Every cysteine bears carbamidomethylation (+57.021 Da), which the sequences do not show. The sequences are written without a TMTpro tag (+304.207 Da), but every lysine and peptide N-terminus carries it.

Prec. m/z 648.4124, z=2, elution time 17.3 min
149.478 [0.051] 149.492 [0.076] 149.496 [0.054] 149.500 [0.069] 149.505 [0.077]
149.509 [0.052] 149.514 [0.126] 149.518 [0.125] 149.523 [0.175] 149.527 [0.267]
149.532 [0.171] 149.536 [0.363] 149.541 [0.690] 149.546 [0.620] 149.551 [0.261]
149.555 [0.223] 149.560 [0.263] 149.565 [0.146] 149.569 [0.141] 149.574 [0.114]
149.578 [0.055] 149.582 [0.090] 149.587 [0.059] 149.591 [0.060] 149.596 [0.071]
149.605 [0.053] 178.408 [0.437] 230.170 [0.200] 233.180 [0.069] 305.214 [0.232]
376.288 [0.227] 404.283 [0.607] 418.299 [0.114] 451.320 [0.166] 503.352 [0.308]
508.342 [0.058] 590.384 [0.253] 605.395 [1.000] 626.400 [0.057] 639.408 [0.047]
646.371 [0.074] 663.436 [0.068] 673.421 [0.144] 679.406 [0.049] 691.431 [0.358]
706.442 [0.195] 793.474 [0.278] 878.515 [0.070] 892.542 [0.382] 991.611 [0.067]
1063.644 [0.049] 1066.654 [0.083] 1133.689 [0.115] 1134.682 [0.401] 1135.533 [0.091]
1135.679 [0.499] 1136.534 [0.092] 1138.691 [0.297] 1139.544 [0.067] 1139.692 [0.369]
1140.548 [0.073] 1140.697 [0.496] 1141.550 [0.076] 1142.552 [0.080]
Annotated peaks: y1 +K 451.32, y2 +G 508.34, y3 +P 605.40, y4 +T 706.44, y5 +S 793.47, y6 +V 892.54, b1 +V 404.28, b2 +V 503.35, b3 +S 590.38, b4 +T 691.43, b4-H2O 673.42, a1 376.29, a4 663.44, p-H2O(2+) 639.41, intact tag 305.21
Assignment: VVSTPGK
Probability correct: 0.99
Molecular formula: C46[13C]14H104N10[15N]4O16 | Matched intensity: 34% | From protein: G protein-regulated inducer of neurite outgrowth 1 (GPRIN1, Q7Z2K8) | Position in protein: 575-581 | Protein's organism: Homo sapiens | Precursor neutral mass: 1294.810 Da

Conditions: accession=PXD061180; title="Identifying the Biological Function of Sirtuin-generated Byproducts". This sample is of Homo sapiens origin. Experimental condition: strain: HCT116; material: cell lysate; extract: soluble fraction after 48-58 °C heat gradient; multiplexed treatments: water control, O-acetyl-ADP-ribose, ADP-ribose, nicotinamide, NAD, AMP (1 mM each). Protease: trypsin. Fragment spectra were generated by HCD and measured on Orbitrap Fusion Lumos.